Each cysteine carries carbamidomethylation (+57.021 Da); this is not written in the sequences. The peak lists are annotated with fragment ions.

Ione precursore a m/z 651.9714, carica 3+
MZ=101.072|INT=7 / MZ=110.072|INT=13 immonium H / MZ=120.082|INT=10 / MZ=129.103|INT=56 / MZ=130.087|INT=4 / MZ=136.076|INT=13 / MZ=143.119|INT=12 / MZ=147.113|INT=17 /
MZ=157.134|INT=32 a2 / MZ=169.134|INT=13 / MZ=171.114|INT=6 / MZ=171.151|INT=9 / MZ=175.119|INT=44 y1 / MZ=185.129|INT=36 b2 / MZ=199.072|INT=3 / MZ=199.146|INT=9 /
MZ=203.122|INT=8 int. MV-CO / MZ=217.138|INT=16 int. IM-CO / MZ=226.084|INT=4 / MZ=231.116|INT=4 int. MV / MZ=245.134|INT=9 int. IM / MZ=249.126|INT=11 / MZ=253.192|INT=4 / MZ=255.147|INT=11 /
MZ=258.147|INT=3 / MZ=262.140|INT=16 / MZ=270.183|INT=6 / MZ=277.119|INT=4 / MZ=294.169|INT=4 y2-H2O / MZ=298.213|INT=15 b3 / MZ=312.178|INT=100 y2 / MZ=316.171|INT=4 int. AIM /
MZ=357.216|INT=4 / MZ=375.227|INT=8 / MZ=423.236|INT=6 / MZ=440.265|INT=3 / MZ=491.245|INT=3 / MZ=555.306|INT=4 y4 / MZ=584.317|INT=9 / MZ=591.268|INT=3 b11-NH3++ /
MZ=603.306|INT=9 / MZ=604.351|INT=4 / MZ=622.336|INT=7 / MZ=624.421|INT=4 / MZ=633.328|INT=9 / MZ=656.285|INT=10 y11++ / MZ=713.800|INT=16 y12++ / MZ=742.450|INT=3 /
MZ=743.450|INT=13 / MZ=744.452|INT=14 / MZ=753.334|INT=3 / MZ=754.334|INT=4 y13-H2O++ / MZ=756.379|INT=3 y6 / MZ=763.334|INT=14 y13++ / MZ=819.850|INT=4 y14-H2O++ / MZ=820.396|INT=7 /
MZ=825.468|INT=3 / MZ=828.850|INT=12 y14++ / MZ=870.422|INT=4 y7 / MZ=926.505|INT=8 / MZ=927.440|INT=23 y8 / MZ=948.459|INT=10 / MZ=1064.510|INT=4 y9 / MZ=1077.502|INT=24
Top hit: LAIMVDCSHGNSNKDHR
Match confidence: 0.99
Chemical formula: C78H128N28O27S2
Monoisotopic mass: 1952.8945 Da
Mass error: -1.1 ppm
Protein match: Phospho-2-dehydro-3-deoxyheptonate aldolase (aro-6, Q7S715)
Residues: 267-283
Protein's organism: Neurospora crassa
Stretches of unproven order: L1-A2, C7-S8, S12-N13, K14-D15

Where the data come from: Organism: Neurospora crassa. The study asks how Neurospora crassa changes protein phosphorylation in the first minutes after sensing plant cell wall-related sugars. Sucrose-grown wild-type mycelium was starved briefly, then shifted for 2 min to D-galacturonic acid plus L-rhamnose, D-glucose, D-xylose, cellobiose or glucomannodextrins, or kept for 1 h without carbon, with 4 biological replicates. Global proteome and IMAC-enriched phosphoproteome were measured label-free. The sample: strain: FGSC 2489; genotype: wild type; medium: Vogel's salts, pre-grown on 2% sucrose; treatment: D-xylose; dose: 2 mM; time: 2 minute. Proteolytic enzyme: trypsin. The measurements were made on Q Exactive.